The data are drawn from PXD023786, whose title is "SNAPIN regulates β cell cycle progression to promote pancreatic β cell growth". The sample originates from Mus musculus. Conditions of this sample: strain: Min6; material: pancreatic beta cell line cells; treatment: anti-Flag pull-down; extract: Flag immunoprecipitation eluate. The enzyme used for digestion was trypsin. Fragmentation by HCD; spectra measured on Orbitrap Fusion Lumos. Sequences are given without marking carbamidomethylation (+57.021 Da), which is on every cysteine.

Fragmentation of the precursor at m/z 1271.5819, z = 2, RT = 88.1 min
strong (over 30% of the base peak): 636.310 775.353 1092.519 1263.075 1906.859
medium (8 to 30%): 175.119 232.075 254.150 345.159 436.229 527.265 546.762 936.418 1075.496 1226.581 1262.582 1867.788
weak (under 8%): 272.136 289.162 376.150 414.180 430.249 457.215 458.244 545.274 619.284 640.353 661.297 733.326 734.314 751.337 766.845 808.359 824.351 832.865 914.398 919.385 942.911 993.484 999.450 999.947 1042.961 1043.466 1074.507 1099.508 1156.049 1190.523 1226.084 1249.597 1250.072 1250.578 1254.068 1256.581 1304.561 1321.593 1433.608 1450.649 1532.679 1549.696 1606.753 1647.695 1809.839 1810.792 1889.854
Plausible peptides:
1) ACLISLGYDVENDRQGDAEFNR	99%
Calculated monoisotopic mass: 2541.1554 Da; Bonds covered: 17 of 21; From protein: Alpha-actinin-4 (Actn4, P57780); Position in protein: 793-814; Species: Mus musculus; Precursor neutral mass: 2541.149 Da; Residues whose order the peaks leave open: A1-C2, V10-E11, N12-D13, A18-E19
Assigned peaks:
175.12: y1
232.08: b2
272.14: y2-NH3
289.16: y2
345.16: b3
430.25: a4
436.23: y3
457.22: int DRQG
458.24: b4
527.27: b5-H2O
545.27: b5
619.28: y5-NH3
636.31: y5
640.35: b6-H2O
661.30: y11++
733.33: y6-H2O
734.31: y6-NH3
751.34: y6
766.85: y13-NH3++
775.35: y13++
808.36: y7
824.35: y14-NH3++
832.87: y14++
914.40: y15++
919.39: y8-NH3
936.42: y8
942.91: y16++
999.45: y17++
999.95: y17++ 13C
1042.96: y18++
1043.47: y18++ 13C
1074.51: y9-H2O
1075.50: y9-NH3
1099.51: y19++
1156.05: y20++
1190.52: y10-NH3
1262.58: parent-H2O++
1263.08: parent-NH3++
1304.56: y11-NH3
1321.59: y11
1450.65: b13
1532.68: y13-NH3
1549.70: y13
1606.75: b14
1647.70: y14-NH3
1867.79: y16-NH3
1906.86: b17